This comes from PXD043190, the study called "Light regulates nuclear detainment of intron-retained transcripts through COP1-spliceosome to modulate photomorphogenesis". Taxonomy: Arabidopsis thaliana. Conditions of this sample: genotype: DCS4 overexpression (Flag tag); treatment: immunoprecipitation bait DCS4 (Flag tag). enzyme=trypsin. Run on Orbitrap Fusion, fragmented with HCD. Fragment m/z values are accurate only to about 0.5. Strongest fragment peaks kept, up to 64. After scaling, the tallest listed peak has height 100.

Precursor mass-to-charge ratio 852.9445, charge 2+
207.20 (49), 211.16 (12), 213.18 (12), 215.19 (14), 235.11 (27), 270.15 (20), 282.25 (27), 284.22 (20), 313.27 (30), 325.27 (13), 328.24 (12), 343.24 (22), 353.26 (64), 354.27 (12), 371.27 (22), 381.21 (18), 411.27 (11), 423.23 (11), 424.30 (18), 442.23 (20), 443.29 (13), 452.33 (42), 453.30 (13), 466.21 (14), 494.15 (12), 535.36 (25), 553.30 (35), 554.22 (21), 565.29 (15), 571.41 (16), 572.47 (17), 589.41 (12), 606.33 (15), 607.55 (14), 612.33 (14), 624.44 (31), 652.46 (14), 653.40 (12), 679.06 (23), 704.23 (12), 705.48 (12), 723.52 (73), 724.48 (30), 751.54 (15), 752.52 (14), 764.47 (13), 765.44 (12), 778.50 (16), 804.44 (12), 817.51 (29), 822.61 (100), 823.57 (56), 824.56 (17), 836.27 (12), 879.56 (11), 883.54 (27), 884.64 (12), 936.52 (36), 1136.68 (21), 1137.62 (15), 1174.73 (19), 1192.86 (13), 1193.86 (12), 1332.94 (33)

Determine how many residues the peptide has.
Residue count: 17.

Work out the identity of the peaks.
313.27 y(2) +FF | 883.54 y(8) | 282.25 b(3) +API | 353.26 b(4) +A | 452.33 b(5) +V | 624.44 b(7) +GD | 723.52 b(8) +V | 822.61 b(9) +V | 1192.86 b(13) | 606.33 b(7)-H2O | 705.48 b(8)-H2O | 1174.73 b(13)-H2O | 325.27 a(4) | 424.30 a(5) | 354.27 b(4) iso1 | 453.30 b(5) iso1 | 724.48 b(8) iso1 | 823.57 b(9) iso1 | 884.64 y(8) iso1 | 1193.86 b(13) iso1

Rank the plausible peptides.
APIAVGDVVPDGTISFF
P(correct): 0.99

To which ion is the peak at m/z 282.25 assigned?
m/z: 282.25 | Ion: b(3) | Description: the first 3 residues (API), charge 1+